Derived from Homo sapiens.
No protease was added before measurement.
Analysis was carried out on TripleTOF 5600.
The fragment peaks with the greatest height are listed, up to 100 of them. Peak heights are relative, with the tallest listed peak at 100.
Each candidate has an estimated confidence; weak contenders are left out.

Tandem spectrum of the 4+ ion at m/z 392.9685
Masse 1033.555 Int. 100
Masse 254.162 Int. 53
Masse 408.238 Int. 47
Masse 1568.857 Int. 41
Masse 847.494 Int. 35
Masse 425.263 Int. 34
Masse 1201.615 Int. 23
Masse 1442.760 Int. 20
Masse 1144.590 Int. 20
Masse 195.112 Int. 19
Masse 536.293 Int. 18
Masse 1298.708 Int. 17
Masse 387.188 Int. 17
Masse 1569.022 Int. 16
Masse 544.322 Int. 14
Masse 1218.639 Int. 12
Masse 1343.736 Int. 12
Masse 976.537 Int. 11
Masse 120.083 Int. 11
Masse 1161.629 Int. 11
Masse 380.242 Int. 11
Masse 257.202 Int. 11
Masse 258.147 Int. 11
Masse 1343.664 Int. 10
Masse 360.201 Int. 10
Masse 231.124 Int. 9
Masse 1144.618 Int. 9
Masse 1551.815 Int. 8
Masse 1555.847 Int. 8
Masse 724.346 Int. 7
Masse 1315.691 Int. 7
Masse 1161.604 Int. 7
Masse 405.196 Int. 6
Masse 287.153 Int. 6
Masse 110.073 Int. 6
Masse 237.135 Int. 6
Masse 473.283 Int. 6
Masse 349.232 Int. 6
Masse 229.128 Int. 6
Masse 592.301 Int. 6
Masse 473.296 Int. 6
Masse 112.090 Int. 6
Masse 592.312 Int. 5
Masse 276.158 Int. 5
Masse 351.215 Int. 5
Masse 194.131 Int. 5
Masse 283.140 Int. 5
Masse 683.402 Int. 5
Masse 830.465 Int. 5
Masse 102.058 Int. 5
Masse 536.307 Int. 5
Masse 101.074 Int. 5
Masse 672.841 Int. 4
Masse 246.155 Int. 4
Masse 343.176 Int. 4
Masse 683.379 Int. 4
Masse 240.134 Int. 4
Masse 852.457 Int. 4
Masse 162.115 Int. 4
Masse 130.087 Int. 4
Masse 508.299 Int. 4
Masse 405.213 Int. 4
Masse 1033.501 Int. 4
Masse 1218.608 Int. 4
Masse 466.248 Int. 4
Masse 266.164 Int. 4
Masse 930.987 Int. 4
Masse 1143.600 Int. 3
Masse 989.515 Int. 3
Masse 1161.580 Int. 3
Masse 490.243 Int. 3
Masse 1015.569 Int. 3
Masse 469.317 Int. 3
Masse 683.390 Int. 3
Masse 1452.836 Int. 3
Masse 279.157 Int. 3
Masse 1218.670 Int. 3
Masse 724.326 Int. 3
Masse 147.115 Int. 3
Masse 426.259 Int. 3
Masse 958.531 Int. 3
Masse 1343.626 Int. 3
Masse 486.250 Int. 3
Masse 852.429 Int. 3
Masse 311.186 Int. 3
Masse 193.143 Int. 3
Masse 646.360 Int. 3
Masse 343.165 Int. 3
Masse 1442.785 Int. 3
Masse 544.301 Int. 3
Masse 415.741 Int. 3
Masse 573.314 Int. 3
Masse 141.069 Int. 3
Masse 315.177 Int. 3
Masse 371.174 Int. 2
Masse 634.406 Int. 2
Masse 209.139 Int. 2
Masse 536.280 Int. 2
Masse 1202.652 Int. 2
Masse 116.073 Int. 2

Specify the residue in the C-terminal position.
Arginine, i.e. R.

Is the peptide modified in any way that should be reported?
None to report.

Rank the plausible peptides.
1. RPPGQGEFRALNAR (prob. 99%)

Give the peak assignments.
1033.555 = y9, 254.162 = b2, 408.238 = b4, 847.494 = y7, 1201.615 = y11-NH3, 1144.590 = y10-NH3, 195.112 = internal PP, 536.293 = b5, 544.322 = y5, 1218.639 = y11, 976.537 = y8, 120.083 = imm(F), 380.242 = a4, 360.201 = y3, 1315.691 = y12, 1161.604 = y10, 237.135 = b2-NH3, 473.283 = y4, 229.128 = y2-NH3, 351.215 = b3, 283.140 = internal PGQ, 830.465 = y7-NH3, 246.155 = y2, 343.176 = y3-NH3, 508.299 = a5, 1143.600 = y10-H2O, 490.243 = internal GEFR, 683.390 = y6-NH3, 958.531 = y8-H2O, 415.741 = y7-NH3 2+